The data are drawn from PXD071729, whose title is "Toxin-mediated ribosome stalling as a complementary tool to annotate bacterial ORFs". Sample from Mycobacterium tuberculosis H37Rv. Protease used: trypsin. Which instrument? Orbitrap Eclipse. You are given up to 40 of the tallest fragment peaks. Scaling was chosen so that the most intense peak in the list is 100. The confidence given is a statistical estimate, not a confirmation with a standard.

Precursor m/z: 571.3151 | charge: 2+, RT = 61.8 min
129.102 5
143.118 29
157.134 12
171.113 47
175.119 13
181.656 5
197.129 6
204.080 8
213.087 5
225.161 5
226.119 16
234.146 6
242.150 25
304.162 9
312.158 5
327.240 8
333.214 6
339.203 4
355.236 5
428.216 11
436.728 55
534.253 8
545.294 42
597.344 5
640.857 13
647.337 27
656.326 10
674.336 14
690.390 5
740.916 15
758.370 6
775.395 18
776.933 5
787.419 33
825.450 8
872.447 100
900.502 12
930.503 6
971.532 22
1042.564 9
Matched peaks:
872.447: y7
436.728: y7^2
171.113: b2
143.118: a2
647.337: y5
775.395: y6
226.119: internal PQ
175.119: y1
428.216: y7-NH3^2
1042.564: y9
304.162: y2
534.253: y4
758.370: y6-NH3
197.129: internal VP
339.203: internal PQL
Candidate sequences:
- VAVPQLTEER 99%
Formula: C49H84N14O17
Calculated mass: 1140.6139 Da
Error: +1.5 ppm
Share of listed intensity explained: 56%
Bonds covered: 8 of 9
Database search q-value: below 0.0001
From protein: Ribosome-recycling factor (frr, P9WGY1)
Location: 100-109
Protein's organism: Mycobacterium tuberculosis
Neutral mass: 1140.616 Da
Probably co-isolated: VAAIIEPDVSK (2+), giving y2 234.146, b3 242.150, y3 333.214, b4 355.236, y5 545.294, y6 674.336, y7 787.419, y8 900.502